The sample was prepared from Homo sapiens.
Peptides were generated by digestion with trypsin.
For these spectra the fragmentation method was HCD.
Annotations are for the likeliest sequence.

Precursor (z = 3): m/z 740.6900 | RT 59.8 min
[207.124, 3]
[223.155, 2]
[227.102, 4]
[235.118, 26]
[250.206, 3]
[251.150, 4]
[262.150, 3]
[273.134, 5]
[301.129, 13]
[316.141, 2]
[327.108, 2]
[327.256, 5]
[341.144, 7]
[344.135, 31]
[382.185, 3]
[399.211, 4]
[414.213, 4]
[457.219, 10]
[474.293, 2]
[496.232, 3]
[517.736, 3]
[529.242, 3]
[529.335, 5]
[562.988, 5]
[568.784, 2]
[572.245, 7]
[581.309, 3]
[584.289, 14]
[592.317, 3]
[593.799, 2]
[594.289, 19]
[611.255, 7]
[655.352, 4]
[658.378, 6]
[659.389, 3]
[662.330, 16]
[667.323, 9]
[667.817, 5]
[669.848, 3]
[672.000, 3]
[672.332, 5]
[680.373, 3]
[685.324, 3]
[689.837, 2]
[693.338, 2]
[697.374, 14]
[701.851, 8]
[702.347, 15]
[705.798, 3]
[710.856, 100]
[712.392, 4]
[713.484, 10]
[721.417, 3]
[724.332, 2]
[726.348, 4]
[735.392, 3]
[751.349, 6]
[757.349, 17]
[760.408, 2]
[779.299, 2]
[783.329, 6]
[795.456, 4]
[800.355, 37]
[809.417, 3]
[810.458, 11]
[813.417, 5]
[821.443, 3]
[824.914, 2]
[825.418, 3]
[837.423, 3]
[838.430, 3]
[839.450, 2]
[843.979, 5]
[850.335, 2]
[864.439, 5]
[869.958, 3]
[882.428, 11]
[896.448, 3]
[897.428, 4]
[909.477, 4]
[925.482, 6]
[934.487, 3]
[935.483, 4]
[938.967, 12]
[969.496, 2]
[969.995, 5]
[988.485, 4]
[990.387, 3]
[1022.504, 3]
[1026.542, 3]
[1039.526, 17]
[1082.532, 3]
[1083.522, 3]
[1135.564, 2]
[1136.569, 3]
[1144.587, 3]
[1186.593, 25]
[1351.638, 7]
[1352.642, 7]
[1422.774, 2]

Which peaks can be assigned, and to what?
262.15 is y_2 +SR; 399.21 is y_3 +H; 584.29 is y_5 +GQ; 697.37 is y_6 +L; 810.46 is y_7 +I; 925.48 is y_8 +D; 1039.53 is y_9 +N; 1186.59 is y_10 +F; 593.80 is y_10^2+; 662.33 is y_11^2+ +H; 710.86 is y_12^2+ +P; 824.91 is y_14^2+ +LD; 882.43 is y_15^2+ +D; 938.97 is y_16^2+ +I; 672.00 is y_17^3+ +H; 344.14 is b_2 +(+43.01)-YH; 457.22 is b_3 +I; 572.25 is b_4 +D; 685.32 is b_5 +L; 800.36 is b_6 +D; 517.74 is b_8^2+ +PH; 382.19 is y_3-17; 1022.50 is y_9-17; 701.85 is y_12-18^2+; 702.35 is y_12-17^2+; 667.32 is b_5-18; 316.14 is a_2; 207.12 is internal PH-28; 223.16 is internal HI-28; 235.12 is internal PH; 251.15 is internal HI; 496.23 is internal PHFN; 611.26 is internal PHFND; 672.33 is y_17^3+ iso1; 825.42 is y_14^2+ iso1

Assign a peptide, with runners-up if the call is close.
#1 (+43.01)-YHIDLDPHFNDILGQHSR 99%